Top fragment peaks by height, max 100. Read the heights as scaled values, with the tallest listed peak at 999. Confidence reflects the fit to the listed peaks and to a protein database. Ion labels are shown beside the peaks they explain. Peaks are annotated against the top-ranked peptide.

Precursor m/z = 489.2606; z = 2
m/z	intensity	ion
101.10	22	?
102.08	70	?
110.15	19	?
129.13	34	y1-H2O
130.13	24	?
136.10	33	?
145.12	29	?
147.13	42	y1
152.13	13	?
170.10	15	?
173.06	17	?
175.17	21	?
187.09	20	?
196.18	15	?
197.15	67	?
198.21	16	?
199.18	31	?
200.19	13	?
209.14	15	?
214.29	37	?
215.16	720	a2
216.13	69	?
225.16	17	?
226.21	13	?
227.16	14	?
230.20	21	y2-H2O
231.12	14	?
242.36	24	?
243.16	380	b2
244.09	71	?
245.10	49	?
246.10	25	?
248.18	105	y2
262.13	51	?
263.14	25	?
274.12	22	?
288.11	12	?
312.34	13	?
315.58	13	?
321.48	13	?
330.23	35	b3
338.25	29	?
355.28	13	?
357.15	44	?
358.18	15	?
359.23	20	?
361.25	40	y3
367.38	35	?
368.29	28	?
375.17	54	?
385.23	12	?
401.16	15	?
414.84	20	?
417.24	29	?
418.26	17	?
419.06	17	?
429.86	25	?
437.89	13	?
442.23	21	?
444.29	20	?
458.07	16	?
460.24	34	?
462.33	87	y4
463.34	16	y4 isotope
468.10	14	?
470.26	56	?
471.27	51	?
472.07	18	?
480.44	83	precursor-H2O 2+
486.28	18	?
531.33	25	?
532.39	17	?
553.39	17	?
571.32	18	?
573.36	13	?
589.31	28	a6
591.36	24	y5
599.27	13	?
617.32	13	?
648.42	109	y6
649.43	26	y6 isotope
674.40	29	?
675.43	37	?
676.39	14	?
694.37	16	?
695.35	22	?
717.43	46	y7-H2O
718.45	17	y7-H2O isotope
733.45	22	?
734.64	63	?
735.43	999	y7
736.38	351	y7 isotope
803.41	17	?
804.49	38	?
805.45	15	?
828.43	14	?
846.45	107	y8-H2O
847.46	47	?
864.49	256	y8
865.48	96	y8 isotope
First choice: LESGETITK
Chance of being right: 99%
Elemental formula: C41H72N10O17 | Error: -1.1 ppm | Intensity explained: 64% | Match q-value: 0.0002 | Species: Ruminiclostridium cellulolyticum | Order taken from the database: none

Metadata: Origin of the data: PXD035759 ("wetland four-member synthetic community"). Sample details: organism: Ruminiclostridium cellulolyticum + Desulfovibrio vulgaris + Methanospirillum hungatei + Methanosaeta concilii; strain: H10 + Hildenborough + JF-1 + GP6; material: cells (quad-culture cell pellet); medium: modified VM medium with 10 g/L cellulose. Enzymatic digestion was performed using trypsin. Note that the data were acquired on LTQ Orbitrap Elite with HCD fragmentation. Expect fragment mass errors of up to 0.5 m/z.